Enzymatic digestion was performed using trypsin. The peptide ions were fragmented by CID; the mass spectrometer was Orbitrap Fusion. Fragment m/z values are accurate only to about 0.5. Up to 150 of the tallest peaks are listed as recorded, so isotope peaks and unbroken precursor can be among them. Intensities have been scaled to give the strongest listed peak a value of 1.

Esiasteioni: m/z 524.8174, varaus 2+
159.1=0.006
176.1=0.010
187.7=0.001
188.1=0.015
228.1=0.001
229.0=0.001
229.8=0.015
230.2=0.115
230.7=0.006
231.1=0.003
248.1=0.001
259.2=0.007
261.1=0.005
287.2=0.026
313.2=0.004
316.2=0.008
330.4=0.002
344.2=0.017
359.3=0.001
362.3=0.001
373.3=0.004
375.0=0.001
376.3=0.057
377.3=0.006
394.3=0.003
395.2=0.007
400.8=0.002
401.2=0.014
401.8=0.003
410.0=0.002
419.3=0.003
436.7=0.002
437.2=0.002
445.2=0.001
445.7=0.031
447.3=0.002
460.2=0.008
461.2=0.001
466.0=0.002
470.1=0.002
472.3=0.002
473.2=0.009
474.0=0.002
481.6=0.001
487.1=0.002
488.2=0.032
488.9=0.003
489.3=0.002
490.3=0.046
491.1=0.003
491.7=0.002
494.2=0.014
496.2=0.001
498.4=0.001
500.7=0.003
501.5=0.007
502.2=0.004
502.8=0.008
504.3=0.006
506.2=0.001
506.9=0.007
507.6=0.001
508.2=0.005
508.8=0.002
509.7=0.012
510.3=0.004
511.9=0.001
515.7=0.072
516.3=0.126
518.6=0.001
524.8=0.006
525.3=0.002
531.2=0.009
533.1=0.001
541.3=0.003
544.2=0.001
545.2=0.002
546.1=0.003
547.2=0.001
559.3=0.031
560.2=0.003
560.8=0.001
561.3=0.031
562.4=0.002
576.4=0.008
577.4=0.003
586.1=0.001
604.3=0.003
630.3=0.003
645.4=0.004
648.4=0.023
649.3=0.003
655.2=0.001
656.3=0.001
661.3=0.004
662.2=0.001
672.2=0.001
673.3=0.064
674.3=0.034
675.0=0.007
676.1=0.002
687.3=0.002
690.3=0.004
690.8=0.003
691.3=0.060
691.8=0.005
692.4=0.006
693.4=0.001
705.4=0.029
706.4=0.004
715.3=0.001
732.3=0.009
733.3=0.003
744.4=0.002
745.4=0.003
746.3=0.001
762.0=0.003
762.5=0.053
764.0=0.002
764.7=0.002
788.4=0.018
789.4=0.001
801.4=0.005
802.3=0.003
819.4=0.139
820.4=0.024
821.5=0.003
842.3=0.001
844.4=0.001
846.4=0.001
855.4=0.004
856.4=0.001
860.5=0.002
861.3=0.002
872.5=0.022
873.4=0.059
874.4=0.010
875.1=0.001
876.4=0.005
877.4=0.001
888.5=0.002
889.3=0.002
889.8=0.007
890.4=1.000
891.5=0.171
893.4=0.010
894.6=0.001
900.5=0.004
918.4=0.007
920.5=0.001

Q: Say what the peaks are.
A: 376.3 (y1), 490.3 (y2), 561.3 (y3), 648.4 (y4), 705.4 (y5), 762.5 (y6), 287.2 (b1), 488.2 (b4), 559.3 (b5), 673.3 (b6), 377.3 (y1 iso1), 491.1 (y2 iso1), 560.2 (b5 iso1), 562.4 (y3 iso1), 649.3 (y4 iso1), 674.3 (b6 iso1), 706.4 (y5 iso1)

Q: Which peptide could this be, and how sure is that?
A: (+229.16)-GGGSANK(+229.16) [99%]

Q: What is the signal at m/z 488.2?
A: m/z 488.2 = b4; the first 4 residues (GGGS), charge 1+.

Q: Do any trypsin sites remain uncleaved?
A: The peptide contains none.

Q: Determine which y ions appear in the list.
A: y1, y2, y3, y4, y5 and y6.